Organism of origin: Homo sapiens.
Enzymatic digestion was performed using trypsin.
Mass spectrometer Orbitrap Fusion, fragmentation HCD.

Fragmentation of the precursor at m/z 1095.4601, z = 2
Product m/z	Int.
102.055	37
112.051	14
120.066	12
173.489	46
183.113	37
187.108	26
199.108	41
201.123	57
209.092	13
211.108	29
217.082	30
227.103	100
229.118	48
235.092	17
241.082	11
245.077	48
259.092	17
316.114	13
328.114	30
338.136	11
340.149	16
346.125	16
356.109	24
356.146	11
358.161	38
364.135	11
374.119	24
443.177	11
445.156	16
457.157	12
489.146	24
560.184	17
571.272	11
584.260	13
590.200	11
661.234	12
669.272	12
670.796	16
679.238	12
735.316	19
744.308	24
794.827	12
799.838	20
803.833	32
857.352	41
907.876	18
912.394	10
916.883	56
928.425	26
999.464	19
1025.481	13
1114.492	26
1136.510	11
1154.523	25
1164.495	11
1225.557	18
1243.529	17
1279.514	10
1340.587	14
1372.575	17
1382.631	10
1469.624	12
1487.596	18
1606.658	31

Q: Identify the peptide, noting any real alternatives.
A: EVEPEPTEDKDLEADEEDT
Confidence in the match: 99%

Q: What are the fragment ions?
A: 120.066 [y1] | 235.092 [y2] | 364.135 [y3] | 679.238 [y6] | 1164.495 [y10] | 1279.514 [y11] | 1606.658 [y14] | 803.833 [y14^2+] | 916.883 [y16^2+] | 229.118 [b2] | 358.161 [b3] | 584.260 [b5] | 1154.523 [b10] | 1382.631 [b12] | 217.082 [y2-H2O] | 346.125 [y3-H2O] | 661.234 [y6-H2O] | 794.827 [y14-H2O^2+] | 907.876 [y16-H2O^2+] | 211.108 [b2-H2O] | 340.149 [b3-H2O] | 1136.510 [b10-H2O] | 102.055 [a1] | 201.123 [a2] | 316.114 [EAD internal] | 338.136 [EPE-H2O internal] | 356.109 [DEE-H2O internal] | 356.146 [EPE internal] | 374.119 [DEE internal] | 443.177 [PTED internal] | 445.156 [EADE internal] | 489.146 [DEED internal] | 571.272 [PTEDK internal] | 669.272 [PEPTED internal]

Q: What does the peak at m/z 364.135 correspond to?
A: The peak at m/z 364.135 is y3: the last 3 residues (EDT), charge 1+.

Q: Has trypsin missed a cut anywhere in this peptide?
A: 1 missed, following K10.

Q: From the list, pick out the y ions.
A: y1, y2, y3, y6, y10, y11, y14 and y16.

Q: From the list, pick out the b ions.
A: b2, b3, b5, b10 and b12.